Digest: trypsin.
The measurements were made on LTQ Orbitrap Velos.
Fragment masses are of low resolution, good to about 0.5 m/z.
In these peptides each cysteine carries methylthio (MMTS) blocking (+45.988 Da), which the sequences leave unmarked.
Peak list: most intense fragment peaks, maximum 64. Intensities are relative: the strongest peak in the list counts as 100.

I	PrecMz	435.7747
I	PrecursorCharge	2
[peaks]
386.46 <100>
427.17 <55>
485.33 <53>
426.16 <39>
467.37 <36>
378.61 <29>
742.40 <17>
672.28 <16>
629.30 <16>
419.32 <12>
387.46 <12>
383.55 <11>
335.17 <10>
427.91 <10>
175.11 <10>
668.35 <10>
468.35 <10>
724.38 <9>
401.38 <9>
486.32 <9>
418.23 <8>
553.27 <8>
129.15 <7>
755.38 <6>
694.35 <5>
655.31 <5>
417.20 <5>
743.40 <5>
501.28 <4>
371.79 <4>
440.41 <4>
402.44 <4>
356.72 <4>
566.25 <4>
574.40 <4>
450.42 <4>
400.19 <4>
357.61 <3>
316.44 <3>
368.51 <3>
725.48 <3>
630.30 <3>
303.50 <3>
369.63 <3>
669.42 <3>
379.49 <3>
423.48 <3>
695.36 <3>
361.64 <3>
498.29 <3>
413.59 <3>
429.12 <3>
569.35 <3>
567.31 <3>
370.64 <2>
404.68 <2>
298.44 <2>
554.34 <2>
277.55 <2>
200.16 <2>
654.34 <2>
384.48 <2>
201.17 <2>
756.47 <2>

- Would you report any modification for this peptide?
  No, there is none to report.

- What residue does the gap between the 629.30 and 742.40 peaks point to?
  A difference of 113.10 is observed; it matches leucine or isoleucine (L/I), residue mass 113.08.

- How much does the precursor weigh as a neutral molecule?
  Evaluating 2 × (m/z − 1.00728) gives 869.535 Da.

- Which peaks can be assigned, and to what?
  501.28,y5
629.30,y6 +K
742.40,y7 +I
485.33,b4
724.38,b7 +PAA
129.15,y1-H2O
200.16,y2-H2O
427.17,precursor-H2O²⁺
486.32,b4 iso1
630.30,y6 iso1
725.48,b7 iso1
743.40,y7 iso1

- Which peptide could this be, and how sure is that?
  KIKDPAAK (0.99)

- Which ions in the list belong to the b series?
  b4 and b7.

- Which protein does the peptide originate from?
  Calreticulin (BEMITA_LOCUS9608, A0A7S5LJX4), residues 205 to 212.

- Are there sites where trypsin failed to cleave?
  2 in total, after K1 and K3.

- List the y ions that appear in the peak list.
  y5, y6 and y7.